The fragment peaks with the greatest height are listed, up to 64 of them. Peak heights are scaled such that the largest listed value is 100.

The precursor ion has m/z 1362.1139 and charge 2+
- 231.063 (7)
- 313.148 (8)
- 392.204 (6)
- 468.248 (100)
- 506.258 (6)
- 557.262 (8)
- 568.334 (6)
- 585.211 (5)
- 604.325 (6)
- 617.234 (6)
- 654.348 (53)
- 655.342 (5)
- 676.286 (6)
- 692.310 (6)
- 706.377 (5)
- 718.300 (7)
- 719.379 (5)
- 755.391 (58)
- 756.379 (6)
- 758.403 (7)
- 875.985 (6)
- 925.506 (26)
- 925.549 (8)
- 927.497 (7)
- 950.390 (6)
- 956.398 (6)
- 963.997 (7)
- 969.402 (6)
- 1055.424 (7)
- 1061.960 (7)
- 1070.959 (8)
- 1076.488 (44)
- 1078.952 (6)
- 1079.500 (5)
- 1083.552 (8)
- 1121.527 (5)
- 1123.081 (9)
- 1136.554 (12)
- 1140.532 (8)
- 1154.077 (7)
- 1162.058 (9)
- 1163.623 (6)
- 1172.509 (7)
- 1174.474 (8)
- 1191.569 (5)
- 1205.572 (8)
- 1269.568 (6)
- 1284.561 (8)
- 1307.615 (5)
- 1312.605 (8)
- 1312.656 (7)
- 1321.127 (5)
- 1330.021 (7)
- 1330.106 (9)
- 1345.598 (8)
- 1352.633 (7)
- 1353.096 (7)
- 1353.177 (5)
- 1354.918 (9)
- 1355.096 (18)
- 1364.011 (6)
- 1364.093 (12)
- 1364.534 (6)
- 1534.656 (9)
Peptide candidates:
1) ADQELM(+15.99)TYSHDNIIC(+47.98)GITSVSFSK [40%]
2) other [60%]
Assigned peaks: y4+ (468.25), y6+ +SV (654.35), y7+ +T (755.39), y9+ +GI (925.51), y10+ +C(+47.98) (1076.49), y20++ (1140.53), b5+ (557.26), b9+ (1055.42), b13+ (1534.66), b19++ (1078.95), b8-H2O+ (950.39), b10-H2O+ (1174.47), prec-H2O++ (1353.10)

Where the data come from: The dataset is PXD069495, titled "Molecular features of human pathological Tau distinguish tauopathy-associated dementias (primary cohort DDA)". Biological source: Homo sapiens. Conditions of this sample: material: cerebral cortex; clinical group: Alzheimer disease; extract: sarkosyl-insoluble fraction. Proteolytic enzyme: trypsin. Mass spectrometer: timsTOF Pro.